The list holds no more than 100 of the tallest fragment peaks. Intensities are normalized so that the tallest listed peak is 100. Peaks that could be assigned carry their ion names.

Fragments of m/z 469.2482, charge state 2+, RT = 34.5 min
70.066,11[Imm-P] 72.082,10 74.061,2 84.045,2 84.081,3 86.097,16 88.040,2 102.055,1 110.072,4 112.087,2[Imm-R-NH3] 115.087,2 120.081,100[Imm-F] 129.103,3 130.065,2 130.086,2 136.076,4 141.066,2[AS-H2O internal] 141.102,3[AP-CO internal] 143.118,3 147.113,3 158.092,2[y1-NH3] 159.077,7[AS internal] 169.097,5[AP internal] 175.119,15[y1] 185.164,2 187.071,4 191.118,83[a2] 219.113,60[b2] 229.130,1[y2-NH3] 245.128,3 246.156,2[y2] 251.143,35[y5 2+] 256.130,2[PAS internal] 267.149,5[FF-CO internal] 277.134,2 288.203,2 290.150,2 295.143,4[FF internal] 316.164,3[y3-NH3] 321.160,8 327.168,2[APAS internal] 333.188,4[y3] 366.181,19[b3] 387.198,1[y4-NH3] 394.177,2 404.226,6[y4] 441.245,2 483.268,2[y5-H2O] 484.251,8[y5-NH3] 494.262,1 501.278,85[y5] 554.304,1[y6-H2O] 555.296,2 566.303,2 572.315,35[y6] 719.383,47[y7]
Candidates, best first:
1. AFFAPASAR [99%]
Calculated monoisotopic mass: 936.4818 Da | Precursor error: +0.1 ppm | Source protein: DNA-directed DNA polymerase (FRAAL0612, Q0RT17) | Species: Frankia alni | Neutral mass: 936.482 Da | Order not shown by the fragments: A1-F2

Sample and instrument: The biological source of the sample is Frankia alni ACN14a. The sample: strain: ACN14a. Peptides were generated by digestion with trypsin. MS/MS acquired on Q Exactive.